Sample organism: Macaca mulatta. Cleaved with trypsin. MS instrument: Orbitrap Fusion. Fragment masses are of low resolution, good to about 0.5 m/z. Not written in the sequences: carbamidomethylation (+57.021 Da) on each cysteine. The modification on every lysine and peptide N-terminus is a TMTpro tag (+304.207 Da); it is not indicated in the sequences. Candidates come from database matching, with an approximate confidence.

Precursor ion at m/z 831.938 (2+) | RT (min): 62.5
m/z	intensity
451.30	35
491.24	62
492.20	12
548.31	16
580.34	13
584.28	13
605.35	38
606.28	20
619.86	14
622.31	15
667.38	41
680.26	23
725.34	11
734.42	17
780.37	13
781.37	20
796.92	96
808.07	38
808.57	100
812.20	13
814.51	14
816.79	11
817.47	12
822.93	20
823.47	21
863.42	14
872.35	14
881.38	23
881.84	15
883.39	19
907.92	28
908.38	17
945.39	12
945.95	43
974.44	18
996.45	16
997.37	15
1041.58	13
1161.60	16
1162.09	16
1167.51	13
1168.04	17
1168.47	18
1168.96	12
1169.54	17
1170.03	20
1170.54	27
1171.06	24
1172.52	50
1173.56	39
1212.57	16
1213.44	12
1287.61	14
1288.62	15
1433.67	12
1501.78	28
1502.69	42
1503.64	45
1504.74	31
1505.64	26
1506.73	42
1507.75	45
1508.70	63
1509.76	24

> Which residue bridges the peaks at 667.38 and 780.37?
Gap of 112.99 observed, consistent with residue mass 113.08 for leucine or isoleucine (L/I).

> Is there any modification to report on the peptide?
No.

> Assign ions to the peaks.
451.30 -> y1; 580.34 -> y2; 667.38 -> y3; 780.37 -> y4; 881.38 -> y5; 1041.58 -> y6; 1172.52 -> y7; 1287.61 -> y8; 491.24 -> b2; 622.31 -> b3; 883.39 -> b5; 996.45 -> b6; 1212.57 -> b8; 822.93 -> p-H2O²⁺; 492.20 -> b2 M+1; 1173.56 -> y7 M+1; 1213.44 -> b8 M+1

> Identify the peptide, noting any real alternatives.
ADMCTLSEK
Estimated probability: 0.99

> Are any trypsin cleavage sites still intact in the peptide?
No missed sites.